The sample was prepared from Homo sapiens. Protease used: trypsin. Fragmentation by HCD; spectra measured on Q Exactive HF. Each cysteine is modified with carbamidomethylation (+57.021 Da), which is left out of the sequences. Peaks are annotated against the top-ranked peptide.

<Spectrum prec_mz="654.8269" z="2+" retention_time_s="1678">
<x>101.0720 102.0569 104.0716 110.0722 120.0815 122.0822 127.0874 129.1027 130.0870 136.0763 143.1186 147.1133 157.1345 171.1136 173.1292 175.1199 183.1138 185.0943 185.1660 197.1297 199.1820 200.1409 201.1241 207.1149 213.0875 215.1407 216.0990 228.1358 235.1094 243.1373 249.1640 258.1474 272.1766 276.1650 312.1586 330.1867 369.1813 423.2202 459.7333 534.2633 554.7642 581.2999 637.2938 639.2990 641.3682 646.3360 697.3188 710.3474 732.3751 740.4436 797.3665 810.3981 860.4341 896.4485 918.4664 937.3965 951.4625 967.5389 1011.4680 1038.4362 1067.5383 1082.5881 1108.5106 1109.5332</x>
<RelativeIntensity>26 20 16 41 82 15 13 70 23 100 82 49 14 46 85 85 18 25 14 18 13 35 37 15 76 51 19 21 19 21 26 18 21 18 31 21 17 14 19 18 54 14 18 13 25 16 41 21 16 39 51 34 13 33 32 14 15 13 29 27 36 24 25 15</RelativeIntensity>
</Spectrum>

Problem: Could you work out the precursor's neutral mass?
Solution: It comes to 1307.639 Da, via (m/z − 1.00728) × 2.

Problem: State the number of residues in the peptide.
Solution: Peptide length = 12 residues.

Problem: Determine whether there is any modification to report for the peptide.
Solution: None to report.

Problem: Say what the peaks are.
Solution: a2 (173.1292); imm. F (120.0815); y1-H2O (129.1027); y10^2 (554.7642); y7 (797.3665); y1 (147.1133); b2 (201.1241); y8 (896.4485); internal-PDV (312.1586); y9 (1011.4680); y10 (1108.5106); y1-NH3 (130.0870); y6 (710.3474); imm. E (102.0569); b2-H2O (183.1138); y2-H2O (258.1474); b6-H2O (581.2999); y3 (423.2202); y5 (639.2990)

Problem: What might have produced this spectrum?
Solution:
1. SLPDVSATDFEK, probability 99%

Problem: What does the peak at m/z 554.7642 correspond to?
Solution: That peak, m/z 554.7642, is y10^2: the last 10 residues (PDVSATDFEK), charge 2+.

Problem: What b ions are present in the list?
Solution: b2.

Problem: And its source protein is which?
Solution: Ketohexokinase (KHK, P50053), residues 116 to 127.

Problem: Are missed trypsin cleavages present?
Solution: It has none.